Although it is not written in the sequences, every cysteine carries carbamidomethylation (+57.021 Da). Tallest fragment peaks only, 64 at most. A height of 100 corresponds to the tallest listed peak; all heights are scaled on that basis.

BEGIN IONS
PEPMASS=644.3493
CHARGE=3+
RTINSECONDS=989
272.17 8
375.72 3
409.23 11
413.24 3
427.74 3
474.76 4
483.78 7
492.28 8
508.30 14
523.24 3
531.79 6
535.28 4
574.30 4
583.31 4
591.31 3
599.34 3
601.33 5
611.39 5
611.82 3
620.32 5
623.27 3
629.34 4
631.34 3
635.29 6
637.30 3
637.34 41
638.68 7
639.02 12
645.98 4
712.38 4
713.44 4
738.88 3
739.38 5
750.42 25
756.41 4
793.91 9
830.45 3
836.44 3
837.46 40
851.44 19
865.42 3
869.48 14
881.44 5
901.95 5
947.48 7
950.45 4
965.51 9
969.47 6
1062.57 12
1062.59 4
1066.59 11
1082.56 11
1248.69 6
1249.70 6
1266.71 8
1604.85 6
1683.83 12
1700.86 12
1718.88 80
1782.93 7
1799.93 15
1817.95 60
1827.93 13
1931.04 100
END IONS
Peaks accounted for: 272.17 y2+, 375.72 y6++, 409.23 y3+, 508.30 y4+, 531.79 y9++, 591.31 b10++, 611.39 b5+, 620.32 y5-NH3+, 637.34 y5+, 638.68 precursor-NH3+++, 639.02 precursor-NH3+++ 13C, 712.38 b12++, 738.88 y12++, 739.38 y12++ 13C, 750.42 y6+, 793.91 y13-H2O++, 830.45 b14++, 837.46 y7+, 851.44 y14-NH3++, 869.48 b7+, 965.51 y8+, 1062.57 y9+, 1604.85 y13+, 1700.86 y14-H2O+, 1718.88 y14+, 1799.93 y15-H2O+, 1817.95 y15+, 1931.04 precursor+
Top candidate: IVNKREEPQSIEVHPR
Assignment confidence: very strong
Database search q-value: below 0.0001 | Protein match: HTH-type transcriptional repressor PurR (purR, P0ACP8) | Species: Escherichia coli | Order not shown by the fragments: P15-R16

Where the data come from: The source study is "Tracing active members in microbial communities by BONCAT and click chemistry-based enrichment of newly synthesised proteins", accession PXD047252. The study covers Saccharomyces cerevisiae and Escherichia coli str. K-12 substr. W3110. The study develops a workflow to enrich newly synthesised proteins labelled by BONCAT (azidohomoalanine) using click chemistry and streptavidin affinity capture for metaproteomics. It was tested on a mixture of AHA-labelled E. coli shifted from glucose to lactose and unlabelled yeast. It was then applied to a laboratory biogas reactor community shifted from glucose to ethanol. The protease here was trypsin. Instrument | Bruker Daltonics timsTOF series.